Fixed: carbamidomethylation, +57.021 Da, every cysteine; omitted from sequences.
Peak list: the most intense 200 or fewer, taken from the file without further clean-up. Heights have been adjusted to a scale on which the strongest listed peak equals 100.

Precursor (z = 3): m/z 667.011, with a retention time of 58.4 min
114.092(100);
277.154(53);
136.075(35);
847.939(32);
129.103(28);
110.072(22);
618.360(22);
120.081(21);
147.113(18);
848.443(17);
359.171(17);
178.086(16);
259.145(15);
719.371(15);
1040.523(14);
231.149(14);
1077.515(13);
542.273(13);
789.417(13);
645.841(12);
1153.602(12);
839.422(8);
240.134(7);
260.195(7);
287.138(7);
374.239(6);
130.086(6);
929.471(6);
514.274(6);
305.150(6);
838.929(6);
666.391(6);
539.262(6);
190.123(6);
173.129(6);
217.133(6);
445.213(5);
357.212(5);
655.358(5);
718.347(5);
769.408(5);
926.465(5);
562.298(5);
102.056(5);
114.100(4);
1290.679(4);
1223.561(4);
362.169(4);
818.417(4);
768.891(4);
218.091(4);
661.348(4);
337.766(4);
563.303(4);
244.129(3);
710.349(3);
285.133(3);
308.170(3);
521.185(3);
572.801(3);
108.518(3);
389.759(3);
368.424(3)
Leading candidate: (ac)-VYGTVFHINHGNPFNLK
Conf.: 85%
Next best: none of these (15%)
Mods: acetylation on the N-terminus
Theoretical neutral mass: 1998.0112 Da
Share of listed intensity explained: 72%
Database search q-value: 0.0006
Order not shown by the fragments: T4-V5, N9-H10, G11-N12, P13-F14
Peak identities:
110.07	H immonium
114.09	a1
120.08	F immonium
129.10	y1-H2O
130.09	y1-NH3
136.08	Y immonium
147.11	y1
260.20	y2
277.15	a2
285.13	internal FH
287.14	b2-H2O
305.15	b2
357.21	y3-NH3
359.17	internal NPF
362.17	b3
374.24	y3
445.21	b4-H2O
618.36	y5
645.84	y11++
719.37	y12++
789.42	y7
838.93	y15-H2O++
839.42	y15-NH3++
847.94	y15++
848.44	y15++ 13C
929.47	y16++
1040.52	y9
1153.60	y10
1290.68	y11

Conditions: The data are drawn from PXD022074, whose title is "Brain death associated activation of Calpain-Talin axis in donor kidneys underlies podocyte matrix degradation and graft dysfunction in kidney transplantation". Sample from Homo sapiens. The sample: run type: fraction series; material: kidney cortex biopsy, pooled; fraction: gel slice 17. Proteins were digested with trypsin. Analysis was carried out on Q Exactive HF.